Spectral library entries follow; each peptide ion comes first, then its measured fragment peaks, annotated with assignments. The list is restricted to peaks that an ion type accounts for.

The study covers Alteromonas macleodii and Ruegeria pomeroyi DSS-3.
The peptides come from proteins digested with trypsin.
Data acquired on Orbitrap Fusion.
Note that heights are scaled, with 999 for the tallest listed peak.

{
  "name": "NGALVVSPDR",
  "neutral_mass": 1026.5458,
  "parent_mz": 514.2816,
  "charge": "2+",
  "ions": [[155.045, 37, "b2-NH3"], [158.092, 43, "y1-NH3"], [172.071, 443, "b2"], [175.119, 543, "y1"], [185.127, 35, "internal AL"], [185.164, 52, "internal LV-CO"], [213.085, 35, "internal PD"], [213.159, 44, "internal LV"], [215.113, 196, "a3"], [225.098, 80, "b3-H2O"], [226.082, 210, "b3-NH3"], [242.149, 56, "internal GAL"], [243.108, 999, "b3"], [339.165, 90, "b4-NH3"], [356.192, 243, "b4"], [370.171, 190, "y3-NH3"], [387.198, 125, "y3"], [438.235, 39, "b5-NH3"], [455.264, 30, "b5"], [457.203, 76, "y4-NH3"], [474.230, 386, "y4"], [555.287, 34, "y5-H2O"], [573.298, 902, "y5"], [672.366, 783, "y6"], [785.449, 577, "y7"], [856.489, 67, "y8"]]
}
Probability correct: 0.99

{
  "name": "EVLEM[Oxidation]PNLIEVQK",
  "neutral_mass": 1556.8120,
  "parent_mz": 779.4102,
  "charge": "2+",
  "ions": [[201.123, 725, "a2"], [211.107, 80, "b2-H2O"], [229.118, 574, "b2"], [258.144, 172, "y2-NH3"], [275.172, 103, "y2"], [324.190, 171, "b3-H2O"], [325.186, 217, "internal PNL"], [342.203, 168, "b3"], [374.238, 191, "y3"], [503.280, 410, "y4"], [567.314, 97, "internal PNLIE"], [616.368, 183, "y5"], [666.381, 88, "internal PNLIEV"], [729.450, 69, "y6"], [940.548, 999, "y8"], [1087.586, 102, "y9"], [1152.625, 80, "y10-CH4SO"], [1216.607, 94, "y10"]]
}
Probability correct: 0.99